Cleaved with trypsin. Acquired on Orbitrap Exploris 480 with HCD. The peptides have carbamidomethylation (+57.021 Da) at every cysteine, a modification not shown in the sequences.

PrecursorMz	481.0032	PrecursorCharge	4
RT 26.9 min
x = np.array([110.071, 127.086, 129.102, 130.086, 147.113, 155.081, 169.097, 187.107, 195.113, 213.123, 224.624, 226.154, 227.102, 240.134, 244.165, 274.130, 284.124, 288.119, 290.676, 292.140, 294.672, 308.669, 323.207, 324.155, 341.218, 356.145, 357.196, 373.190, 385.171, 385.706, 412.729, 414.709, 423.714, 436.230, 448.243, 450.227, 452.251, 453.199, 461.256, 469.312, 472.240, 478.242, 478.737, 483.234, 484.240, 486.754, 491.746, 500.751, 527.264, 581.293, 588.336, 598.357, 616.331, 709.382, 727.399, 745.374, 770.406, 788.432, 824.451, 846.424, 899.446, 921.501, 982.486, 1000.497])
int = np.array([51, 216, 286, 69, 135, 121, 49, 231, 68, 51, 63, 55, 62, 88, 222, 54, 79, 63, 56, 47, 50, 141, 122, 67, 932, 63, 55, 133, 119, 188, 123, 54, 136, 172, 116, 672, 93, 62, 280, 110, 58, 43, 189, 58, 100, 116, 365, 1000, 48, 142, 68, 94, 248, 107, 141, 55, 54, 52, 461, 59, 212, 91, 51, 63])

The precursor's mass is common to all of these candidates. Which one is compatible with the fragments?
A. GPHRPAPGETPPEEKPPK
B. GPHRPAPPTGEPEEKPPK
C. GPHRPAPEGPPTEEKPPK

Chosen: A (GPHRPAPGETPPEEKPPK). Counting the matched b and y ions gives 23 for A, 15 for B and 15 for C.

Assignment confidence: 0.99
Ions assigned: 500.751 is b10++ | 341.218 is y3+ | 450.227 is b9++ | 824.451 is y7+ | 491.746 is b10-H2O++ | 129.102 is y1-H2O+ | 461.256 is y8++ | 616.331 is b6+ | 244.165 is y2+ | 127.086 is a2+ | 899.446 is b9+ | 385.706 is b8++ | 581.293 is int. PPEEK | 308.669 is b6++ | 727.399 is y6+ | 147.113 is y1+ | 412.729 is y7++ | 323.207 is y3-H2O+ | 155.081 is b2+ | 385.171 is int. PGET | 448.243 is b4+ | 469.312 is y4+ | 709.382 is y6-H2O+ | 484.240 is int. PEEK | 598.357 is y5+ | 452.251 is y8-H2O++ | 921.501 is y8+ | 284.124 is int. PGE | 130.086 is y1-NH3+ | 588.336 is a6+ | 195.113 is int. PP | 324.155 is int. PPE | 356.145 is int. PEE | 224.624 is b4++ | 1000.497 is b10+ | 288.119 is int. GET | 227.102 is int. PE | 453.199 is int. PPEE | 290.676 is y5-H2O++ | 357.196 is b7++ | 226.154 is y2-H2O+ | 770.406 is b8+ | 274.130 is b3-H2O+ | 110.071 is imm H | 982.486 is b10-H2O+ | 169.097 is int. PA | 292.140 is b3+